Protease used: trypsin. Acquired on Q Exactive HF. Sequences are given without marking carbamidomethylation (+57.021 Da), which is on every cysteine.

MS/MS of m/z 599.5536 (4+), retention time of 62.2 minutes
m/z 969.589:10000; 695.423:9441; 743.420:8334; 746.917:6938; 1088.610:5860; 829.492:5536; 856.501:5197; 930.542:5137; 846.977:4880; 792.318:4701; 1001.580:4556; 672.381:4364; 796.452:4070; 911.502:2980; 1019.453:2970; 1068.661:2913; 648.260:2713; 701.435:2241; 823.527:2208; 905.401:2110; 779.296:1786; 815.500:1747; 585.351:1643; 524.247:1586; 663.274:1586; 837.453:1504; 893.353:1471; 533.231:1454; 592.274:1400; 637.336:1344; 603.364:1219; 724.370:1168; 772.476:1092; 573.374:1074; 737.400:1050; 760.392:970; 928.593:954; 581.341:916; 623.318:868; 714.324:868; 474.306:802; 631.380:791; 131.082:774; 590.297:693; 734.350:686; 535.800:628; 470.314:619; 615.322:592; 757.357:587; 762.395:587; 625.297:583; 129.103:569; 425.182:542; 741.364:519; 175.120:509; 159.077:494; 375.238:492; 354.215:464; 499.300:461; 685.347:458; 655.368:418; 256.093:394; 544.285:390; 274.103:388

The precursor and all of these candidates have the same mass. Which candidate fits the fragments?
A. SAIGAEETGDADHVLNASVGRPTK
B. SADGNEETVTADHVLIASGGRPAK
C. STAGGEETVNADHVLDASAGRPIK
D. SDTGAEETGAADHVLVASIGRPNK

Result: B, SADGNEETVTADHVLIASGGRPAK. Matched b and y fragment ions: 1 for A, 13 for B, 0 for C and 1 for D.

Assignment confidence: almost certain, 99%
Peak identities: 585.351 y6 | 672.381 y7 | 743.420 y8 | 856.501 y9 | 969.589 y10 | 1068.661 y11 | 603.364 y12++ | 746.917 y15++ | 796.452 y16++ | 846.977 y17++ | 911.502 y18++ | 159.077 b2 | 274.103 b3 | 129.103 y1-H2O | 256.093 b3-H2O | 131.082 a2 | 425.182 int(TADH)